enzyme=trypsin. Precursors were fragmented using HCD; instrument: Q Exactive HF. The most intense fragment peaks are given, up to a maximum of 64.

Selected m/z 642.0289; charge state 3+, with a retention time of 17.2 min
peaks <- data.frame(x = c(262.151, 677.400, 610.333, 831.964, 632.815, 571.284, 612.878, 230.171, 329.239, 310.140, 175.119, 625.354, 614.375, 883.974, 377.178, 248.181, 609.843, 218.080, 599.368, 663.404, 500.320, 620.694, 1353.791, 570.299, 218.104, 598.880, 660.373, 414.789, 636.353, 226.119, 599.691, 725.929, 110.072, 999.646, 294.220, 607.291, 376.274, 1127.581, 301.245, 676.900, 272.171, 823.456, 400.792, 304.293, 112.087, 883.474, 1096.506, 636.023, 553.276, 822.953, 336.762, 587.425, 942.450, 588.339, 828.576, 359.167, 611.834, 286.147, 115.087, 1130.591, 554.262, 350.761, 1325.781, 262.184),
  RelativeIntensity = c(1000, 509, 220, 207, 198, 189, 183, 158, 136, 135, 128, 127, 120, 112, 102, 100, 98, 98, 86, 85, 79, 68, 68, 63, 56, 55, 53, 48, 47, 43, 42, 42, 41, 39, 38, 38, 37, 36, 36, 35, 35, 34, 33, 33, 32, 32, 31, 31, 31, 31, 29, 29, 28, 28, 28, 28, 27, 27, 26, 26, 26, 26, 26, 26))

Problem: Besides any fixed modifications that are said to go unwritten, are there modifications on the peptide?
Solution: Yes. Mods: a TMT 6/10/11-plex tag on the N-terminus, a TMT 6/10/11-plex tag on K1 and deamidation on N12.

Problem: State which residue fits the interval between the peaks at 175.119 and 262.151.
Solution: The spacing comes out at 87.032. That corresponds to serine (S), residue mass 87.032.

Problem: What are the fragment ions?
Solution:
  112.087 immonium R-NH3
  175.119 y1
  226.119 internal PQ
  230.171 tag ion
  262.151 y2
  286.147 y5^2+
  294.220 b1^2+
  310.140 internal PPN(deam)
  350.761 b2^2+
  359.167 y3-H2O
  377.178 y3
  414.789 b3^2+
  500.320 b6^2+
  553.276 y5-H2O
  554.262 y5-NH3
  571.284 y5
  587.425 b1
  612.878 b8^2+
  636.023 precursor-H2O^3+
  636.353 precursor-NH3^3+
  677.400 b9^2+
  725.929 b10^2+
  822.953 b12-H2O^2+
  823.456 b12-NH3^2+
  828.576 b3
  831.964 b12^2+
  999.646 b6
  1096.506 y11
  1353.791 b9

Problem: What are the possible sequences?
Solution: (tmt)-K(tmt)LQGGGPQEPPN(deam)SR
Certainty: secure, 99%

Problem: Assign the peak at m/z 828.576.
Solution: At m/z 828.576: b3, corresponding to the first 3 residues (KLQ), charge 1+.

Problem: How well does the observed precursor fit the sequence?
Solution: Theoretical m/z = 642.0266, thus error = +3.6 ppm.

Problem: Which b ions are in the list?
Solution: b1, b2, b3, b6, b8, b9, b10 and b12.